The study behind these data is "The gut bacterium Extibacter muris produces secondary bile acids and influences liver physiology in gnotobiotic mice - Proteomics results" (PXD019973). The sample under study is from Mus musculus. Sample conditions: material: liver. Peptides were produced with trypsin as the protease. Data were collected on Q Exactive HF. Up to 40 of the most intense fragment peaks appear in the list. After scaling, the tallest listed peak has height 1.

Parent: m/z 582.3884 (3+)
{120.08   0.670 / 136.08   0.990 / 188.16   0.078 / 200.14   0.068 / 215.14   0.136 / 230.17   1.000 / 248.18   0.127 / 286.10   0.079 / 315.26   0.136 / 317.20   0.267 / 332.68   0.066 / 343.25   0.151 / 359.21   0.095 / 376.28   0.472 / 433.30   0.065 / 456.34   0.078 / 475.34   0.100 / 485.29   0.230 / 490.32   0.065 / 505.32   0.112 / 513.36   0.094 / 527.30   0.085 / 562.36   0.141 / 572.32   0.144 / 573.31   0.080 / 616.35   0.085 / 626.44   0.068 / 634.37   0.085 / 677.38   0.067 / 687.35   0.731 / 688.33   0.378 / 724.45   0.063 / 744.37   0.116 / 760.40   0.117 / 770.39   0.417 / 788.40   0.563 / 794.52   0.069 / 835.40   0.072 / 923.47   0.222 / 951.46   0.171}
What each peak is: 230.17 (tag ion), 376.28 (y1), 343.25 (b1), 315.26 (a1), 513.36 (b3), 456.34 (b2), 626.44 (b4)
Assignment: [+229.1629]-ILGLIESGK[+229.1629]K[+229.1629]
Confidence: 90%
Calculated mass: 1744.1431 Da | Share of listed intensity explained: 23% | Cleavages seen: 5 of 9 | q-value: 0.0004 | Protein's organism: Mus musculus